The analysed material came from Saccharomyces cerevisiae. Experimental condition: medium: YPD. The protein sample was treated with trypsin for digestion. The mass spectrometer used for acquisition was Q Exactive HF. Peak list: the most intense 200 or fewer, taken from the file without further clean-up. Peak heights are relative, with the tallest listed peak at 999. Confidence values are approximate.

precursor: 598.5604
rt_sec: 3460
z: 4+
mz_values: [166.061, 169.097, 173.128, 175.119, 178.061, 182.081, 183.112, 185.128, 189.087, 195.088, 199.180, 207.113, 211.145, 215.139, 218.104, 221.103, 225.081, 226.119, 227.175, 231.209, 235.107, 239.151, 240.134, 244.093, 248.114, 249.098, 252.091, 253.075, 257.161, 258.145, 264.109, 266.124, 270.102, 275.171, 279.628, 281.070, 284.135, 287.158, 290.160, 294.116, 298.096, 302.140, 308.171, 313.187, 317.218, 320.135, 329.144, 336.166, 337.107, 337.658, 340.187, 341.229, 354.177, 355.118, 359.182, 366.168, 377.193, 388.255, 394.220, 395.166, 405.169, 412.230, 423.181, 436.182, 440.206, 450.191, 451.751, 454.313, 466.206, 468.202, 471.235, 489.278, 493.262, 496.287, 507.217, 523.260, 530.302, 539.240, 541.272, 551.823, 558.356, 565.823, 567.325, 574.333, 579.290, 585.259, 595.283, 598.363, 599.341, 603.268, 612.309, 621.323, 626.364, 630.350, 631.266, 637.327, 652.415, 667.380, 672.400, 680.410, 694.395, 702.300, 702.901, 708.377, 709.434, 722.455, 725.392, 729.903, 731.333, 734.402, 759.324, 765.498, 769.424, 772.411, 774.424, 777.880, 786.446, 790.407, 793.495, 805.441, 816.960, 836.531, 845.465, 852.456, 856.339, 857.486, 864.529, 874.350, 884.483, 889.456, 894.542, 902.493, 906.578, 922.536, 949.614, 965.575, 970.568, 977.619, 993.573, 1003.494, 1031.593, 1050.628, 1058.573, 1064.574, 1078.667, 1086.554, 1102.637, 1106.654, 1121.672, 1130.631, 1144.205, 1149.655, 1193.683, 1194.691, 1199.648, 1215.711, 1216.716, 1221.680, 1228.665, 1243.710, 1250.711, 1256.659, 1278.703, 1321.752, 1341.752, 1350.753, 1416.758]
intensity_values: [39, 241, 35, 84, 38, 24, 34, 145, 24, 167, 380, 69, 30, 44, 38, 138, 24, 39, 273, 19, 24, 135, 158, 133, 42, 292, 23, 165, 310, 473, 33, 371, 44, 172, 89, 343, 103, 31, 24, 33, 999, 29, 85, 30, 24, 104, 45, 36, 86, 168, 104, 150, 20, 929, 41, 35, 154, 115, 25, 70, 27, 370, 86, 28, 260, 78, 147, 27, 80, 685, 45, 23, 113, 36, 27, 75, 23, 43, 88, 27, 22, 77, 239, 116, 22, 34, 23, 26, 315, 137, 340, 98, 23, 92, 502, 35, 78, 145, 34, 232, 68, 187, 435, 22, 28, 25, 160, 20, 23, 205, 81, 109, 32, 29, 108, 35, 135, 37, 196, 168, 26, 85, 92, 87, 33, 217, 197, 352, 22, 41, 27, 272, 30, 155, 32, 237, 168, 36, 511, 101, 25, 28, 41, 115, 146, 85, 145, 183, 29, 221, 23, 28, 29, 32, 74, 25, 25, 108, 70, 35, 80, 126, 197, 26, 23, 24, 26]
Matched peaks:
* 178.061 = b3²⁺
* 244.093 = AGD internal
* 257.161 = y2-H2O
* 258.145 = y2-NH3
* 270.102 = a2
* 275.171 = y2
* 298.096 = b2
* 308.171 = HGL internal
* 337.107 = b3-H2O
* 340.187 = PEI internal
* 341.229 = ALR internal
* 355.118 = b3
* 394.220 = y3-H2O
* 395.166 = EHQ internal
* 412.230 = y3
* 440.206 = a4
* 450.191 = b4-H2O
* 454.313 = IALR internal
* 466.206 = AEHQ internal
* 468.202 = b4
* 471.235 = HGLY internal
* 496.287 = LRPE internal
* 523.260 = y4-H2O
* 541.272 = y4
* 595.283 = y5-NH3
* 603.268 = a5
* 612.309 = y5
* 631.266 = b5
* 667.380 = y11²⁺
* 702.300 = b6
* 702.901 = y12²⁺
* 725.392 = y6
* 731.333 = a7
* 759.324 = b7
* 816.960 = y14²⁺
* 845.465 = y15²⁺
* 856.339 = b8-H2O
* 874.350 = b8
* 1064.574 = y9
Best candidate: C(cam)HGLYAGDIALRPEILAEHQK, probability 99%
Calculated mass: 2390.2165 Da
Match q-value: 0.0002
Organism: Saccharomyces cerevisiae
Neutral mass: 2390.212 Da
Peptide ends: one end was not made by the enzyme
Stretches of unproven order: C1-H2, L11-R12, P13-I15, Q20-K21